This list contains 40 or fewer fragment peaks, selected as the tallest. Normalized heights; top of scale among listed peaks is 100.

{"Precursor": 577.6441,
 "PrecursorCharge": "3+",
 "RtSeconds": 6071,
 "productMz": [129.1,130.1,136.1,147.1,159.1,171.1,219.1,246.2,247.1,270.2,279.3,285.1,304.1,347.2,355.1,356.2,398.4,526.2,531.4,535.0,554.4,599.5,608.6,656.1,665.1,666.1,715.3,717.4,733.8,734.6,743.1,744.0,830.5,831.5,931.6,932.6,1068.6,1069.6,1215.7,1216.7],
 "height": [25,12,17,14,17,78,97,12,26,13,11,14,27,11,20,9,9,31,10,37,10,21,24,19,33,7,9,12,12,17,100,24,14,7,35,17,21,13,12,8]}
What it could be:
* DMGVIFHTIEQLTVK: 0.99
Modifications: none; Molecular formula: C78H127N19O23S; Theoretical neutral mass: 1729.9073 Da; Intensity explained: 67%; Backbone bonds with an ion: 11 of 14; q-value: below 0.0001
Assigned peaks:
743.1  y(13) 2+
219.1  a(2)
535.0  y(9) 2+
931.6  y(8)
665.1  y(11) 2+
304.1  b(3)
247.1  b(2)
129.1  y(1)-H2O
608.6  y(10) 2+
1068.6  y(9)
599.5  y(10)-H2O 2+
656.1  y(11)-H2O 2+
734.6  b(13)-H2O 2+ or y(13)-NH3 2+
932.6  y(8) isotope
147.1  y(1)
830.5  y(7)
1069.6  y(9) isotope
717.4  y(6)
246.2  y(2)
1215.7  y(10)
347.2  y(3)
1216.7  y(10) isotope
831.5  y(7) isotope

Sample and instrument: Taxon: Mus musculus. Experimental condition: strain: TX1072 female embryonic stem cell line or derived clone; material: embryonic stem cell nuclear extract; extract: anti-FLAG immunoprecipitation, on-bead digest. Enzyme: trypsin. Acquisition details: instrument Orbitrap Fusion, fragmentation HCD. Fragment masses are of low resolution, good to about 0.5 m/z.